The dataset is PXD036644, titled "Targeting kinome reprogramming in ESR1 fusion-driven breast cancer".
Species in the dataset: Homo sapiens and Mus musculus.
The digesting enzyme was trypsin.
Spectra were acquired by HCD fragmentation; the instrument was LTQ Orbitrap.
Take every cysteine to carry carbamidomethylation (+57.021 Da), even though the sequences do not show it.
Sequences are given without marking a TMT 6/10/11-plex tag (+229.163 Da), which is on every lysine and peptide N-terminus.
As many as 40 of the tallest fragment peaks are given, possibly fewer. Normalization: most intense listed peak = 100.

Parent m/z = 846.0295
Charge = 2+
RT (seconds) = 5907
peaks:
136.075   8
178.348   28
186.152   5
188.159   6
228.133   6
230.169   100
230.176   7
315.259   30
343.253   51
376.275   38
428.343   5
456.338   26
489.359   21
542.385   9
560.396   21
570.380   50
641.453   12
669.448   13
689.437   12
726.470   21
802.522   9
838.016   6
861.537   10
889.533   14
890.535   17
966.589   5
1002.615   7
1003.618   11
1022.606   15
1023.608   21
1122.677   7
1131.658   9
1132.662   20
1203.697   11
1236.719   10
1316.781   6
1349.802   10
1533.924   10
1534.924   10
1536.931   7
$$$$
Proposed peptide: LLNVGYLEALK (confidence 99%)
Formula: C74[13C]8H137N15[15N]2O20 | Share of listed intensity explained: 71% | Backbone bonds with an ion: 10 of 10 | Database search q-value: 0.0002 | Neutral mass: 1690.044 Da | Residues the ladder does not order: none
Peak assignments:
376.275,y1
489.359,y2
560.396,y3
689.437,y4
802.522,y5
1022.606,y7
343.253,b1
456.338,b2
570.380,b3
669.448,b4
726.470,b5
889.533,b6
1002.615,b7
1131.658,b8
315.259,a1
428.343,a2
542.385,a3
641.453,a4
861.537,a6
228.133,int. LN
136.075,immonium Y
230.169,whole tag